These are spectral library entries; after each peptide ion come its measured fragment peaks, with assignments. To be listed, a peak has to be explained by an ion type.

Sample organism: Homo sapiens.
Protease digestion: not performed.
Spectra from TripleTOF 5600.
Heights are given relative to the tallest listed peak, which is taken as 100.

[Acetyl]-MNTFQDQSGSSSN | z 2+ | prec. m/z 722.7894
133.057	27	y1+
220.090	35	y2+
288.105	43	b2+
361.156	25	a3+
371.142	100	b3-H2O+
389.146	36	b3+
518.211	41	b4-H2O+
536.223	22	b4+
646.281	17	b5-H2O+
781.326	33	y8+
891.381	19	y9-H2O+
909.359	25	y9+
977.370	20	b8-NH3+
994.417	16	b8+
1033.417	20	b9-H2O+
1138.440	17	b10+
1157.488	24	y11+
1253.546	25	y12-H2O+
Confidence: high, 99%

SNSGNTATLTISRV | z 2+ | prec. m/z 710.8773
202.081	66	b2+
361.216	52	y3+
474.300	40	y4+
575.353	100	y5+
688.444	70	y6+
789.486	91	y7+
860.523	51	y8+
961.573	48	y9+
1075.607	28	y10+
1132.636	19	y11+
1219.671	39	y12+
Confidence: high, 99%

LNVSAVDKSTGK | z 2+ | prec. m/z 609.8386
129.100	14	y1-H2O+
186.122	13	y2-H2O+
200.136	10	a2+
204.129	10	y2+
211.103	21	b2-NH3+
214.117	7	int. NV
228.131	98	b2+
240.132	8	int. VSA-H2O
244.128	16	int. DK
258.141	7	int. VSA
305.180	10	y3+
327.202	12	b3+
373.170	8	int. SAVD
392.214	23	y4+
446.744	5	y9++
496.274	11	y10++
520.311	24	y5+
553.291	6	y11++
617.326	6	y6-H2O+
635.331	25	y6+
734.404	27	y7+
805.443	36	y8+
874.468	10	y9-H2O+
892.478	100	y9+
991.550	37	y10+
1105.576	6	y11+
Confidence: high, 99%

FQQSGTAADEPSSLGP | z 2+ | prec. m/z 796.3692
116.073	50	y1+
120.077	22	a1+
173.093	100	y2+
387.162	28	b3-NH3+
404.193	26	b3+
557.298	72	y6+
720.333	25	b7+
773.361	21	b8-H2O+
787.343	26	precursor-H2O++
791.376	22	b8+
906.400	30	b9+
1017.447	55	b10-H2O+
1035.461	72	b10+
1219.519	21	b12+
1288.575	42	b13-H2O+
1401.629	22	b14-H2O+
1476.663	27	b15+
Confidence: high, 99%